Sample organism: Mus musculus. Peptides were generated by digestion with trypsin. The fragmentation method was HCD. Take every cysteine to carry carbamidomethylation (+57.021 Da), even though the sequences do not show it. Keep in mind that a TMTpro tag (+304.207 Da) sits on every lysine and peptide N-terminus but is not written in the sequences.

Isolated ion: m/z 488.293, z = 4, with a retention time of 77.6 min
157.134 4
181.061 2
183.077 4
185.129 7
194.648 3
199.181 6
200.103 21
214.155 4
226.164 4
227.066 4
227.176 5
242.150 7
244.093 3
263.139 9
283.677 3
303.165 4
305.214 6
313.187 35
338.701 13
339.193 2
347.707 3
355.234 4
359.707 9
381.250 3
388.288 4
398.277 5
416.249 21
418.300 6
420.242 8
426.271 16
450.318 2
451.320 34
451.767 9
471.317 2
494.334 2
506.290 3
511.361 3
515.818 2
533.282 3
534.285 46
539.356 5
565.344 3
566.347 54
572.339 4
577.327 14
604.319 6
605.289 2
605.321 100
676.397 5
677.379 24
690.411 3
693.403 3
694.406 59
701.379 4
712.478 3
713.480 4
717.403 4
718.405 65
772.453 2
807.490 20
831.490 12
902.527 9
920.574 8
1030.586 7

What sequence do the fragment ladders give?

The precursor has m/z 488.293 and charge 4+, which gives a neutral mass of 1949.143 Da.

y series, read from the C-terminus, beginning at water plus a proton (19.018):
y1 451.320: +432.302 = K(+304.21)
y2 566.347: +115.027 = D
y3 694.406: +128.059 = Q
y4 807.490: +113.084 = L/I
y5 920.574: +113.084 = L/I
Final y -> MH+: 1029.58 = an unassigned stretch

Series: b; read from: N-terminus; start: a proton (1.007):
b1 420.242: +419.235 = D with the terminal +304.21
b2 534.285: +114.043 = N
b3 605.321: +71.036 = A
b4 718.405: +113.084 = L/I
b5 831.490: +113.085 = L/I
b6 902.527: +71.037 = A
b7 1030.586: +128.059 = Q

The matching sequence is DNALLAQLIQDK, which has a calculated mass of 1949.144 Da. The masses do not tell L from I, so that choice is not read from the ladders.

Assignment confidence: 0.99
Annotation:
y1: 451.320
y1++: 226.164
y2: 566.347
y2++: 283.677
y3: 694.406
y3++: 347.707
y4: 807.490
y5: 920.574
b1: 420.242
b2: 534.285
b3: 605.321
b4: 718.405
b5: 831.490
b6: 902.527
b7: 1030.586
y3-H2O: 676.397
y3-NH3: 677.379
y3-H2O++: 338.701
y3-NH3++: 339.193
y6-H2O++: 515.818
b4-NH3: 701.379
a2: 506.290
a3: 577.327
a4: 690.411
int. AL-CO: 157.134
int. AL: 185.129
int. LL-CO: 199.181
int. AQ: 200.103
int. QL-CO: 214.155
int. LL: 227.176
int. QL: 242.150
int. QD: 244.093
int. LAQ: 313.187
int. QLI: 355.234
int. LLAQ: 426.271
cleaved tag: 305.214